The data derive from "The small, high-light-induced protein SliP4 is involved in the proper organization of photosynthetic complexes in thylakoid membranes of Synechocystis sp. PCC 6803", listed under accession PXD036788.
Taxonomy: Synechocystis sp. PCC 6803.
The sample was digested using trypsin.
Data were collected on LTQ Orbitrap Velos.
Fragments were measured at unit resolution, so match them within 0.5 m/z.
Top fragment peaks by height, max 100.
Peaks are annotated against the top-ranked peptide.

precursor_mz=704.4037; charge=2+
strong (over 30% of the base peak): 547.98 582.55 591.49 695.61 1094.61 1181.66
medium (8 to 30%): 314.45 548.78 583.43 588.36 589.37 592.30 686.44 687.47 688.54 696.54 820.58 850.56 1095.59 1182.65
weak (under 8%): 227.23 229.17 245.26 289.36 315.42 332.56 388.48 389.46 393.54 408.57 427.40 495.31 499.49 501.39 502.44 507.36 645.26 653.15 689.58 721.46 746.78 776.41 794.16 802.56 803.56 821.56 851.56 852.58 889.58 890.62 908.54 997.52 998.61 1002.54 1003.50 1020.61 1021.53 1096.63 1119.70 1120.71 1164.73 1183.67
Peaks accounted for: y2 = 289.36 | y3 = 388.48 | y4 = 501.39 | y5 = 588.36 | y6 = 687.47 | y7 = 850.56 | y8 = 997.52 | y8^2 = 499.49 | y9 = 1094.61 | y9^2 = 547.98 | y10 = 1181.66 | y10^2 = 591.49 | b2 = 227.23 | b3 = 314.45 | b6 = 721.46 | b7 = 820.58 | b9 = 1020.61 | b10 = 1119.70 | y10-18^2 = 582.55 | b7-18 = 802.56 | parent-18^2 = 695.61 | y3 13C = 389.46 | y4 13C = 502.44 | y5 13C = 589.37 | y6 13C = 688.54 | b7 13C = 821.56 | y7 13C = 851.56 | y8 13C = 998.61 | b9 13C = 1021.53 | y9 13C = 1095.59 | b10 13C = 1120.71 | y10 13C = 1182.65
Sequence: LLSPFYVSLVNR
Assignment confidence: 0.99
Modifications: none
Formula: C67H106N16O17
Calculated mass: 1406.7922 Da
Precursor mass error: +0.5 ppm
Cleavages seen: 9 of 11
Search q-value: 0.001
Species: Synechocystis sp.
Measured neutral mass: 1406.793 Da
Order not fixed by the main ion series: N11-R12